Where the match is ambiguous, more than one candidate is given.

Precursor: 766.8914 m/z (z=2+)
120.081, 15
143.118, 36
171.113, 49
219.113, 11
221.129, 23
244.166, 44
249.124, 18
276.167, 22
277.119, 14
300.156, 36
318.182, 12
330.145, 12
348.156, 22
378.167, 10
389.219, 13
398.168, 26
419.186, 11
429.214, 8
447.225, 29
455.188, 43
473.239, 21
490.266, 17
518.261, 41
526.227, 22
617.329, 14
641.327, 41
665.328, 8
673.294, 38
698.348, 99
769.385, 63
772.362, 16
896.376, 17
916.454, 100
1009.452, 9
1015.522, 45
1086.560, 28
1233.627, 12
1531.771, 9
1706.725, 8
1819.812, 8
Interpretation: AVEFAVFAGPANDPK
Chance of being right: 99%
Molecular formula: C71H105N17O21
Error: +0.8 ppm
Share of listed intensity explained: 77%
Bonds covered: 10 of 14
Protein match: Aspartate--tRNA ligase (aspS, A0A7H8UFR6)
Protein's organism: Enterobacter cloacae
Measured neutral mass: 1531.768 Da
Stretches of unproven order: A1-V2, P10-A11, N12-D13, P14-K15
Fragment assignments: imm(F) (120.08); a2 (143.12); b2 (171.11); internal FA (219.11); y2 (244.17); internal EF-CO (249.12); internal EF (277.12); b3 (300.16); internal FAV (318.18); internal EFA-H2O (330.15); internal EFA (348.16); internal AVFA (389.22); internal PAND (398.17); b4-H2O (429.21); b4 (447.23); y4 (473.24); a5 (490.27); b5 (518.26); b6 (617.33); y6 (641.33); y7 (698.35); y8 (769.39); y9 (916.45); y10 (1015.52); y11 (1086.56); y12 (1233.63)

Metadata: The biological material was derived from Enterobacter cloacae. Conditions of this sample: strain: ATCC 23355; material: cell lysate; extract: streptavidin enrichment of click-labelled proteins. Digestion: trypsin. Acquisition instrument: Q Exactive Plus. Processing: isotope clusters collapsed and converted to charge 1; other peaks left as measured.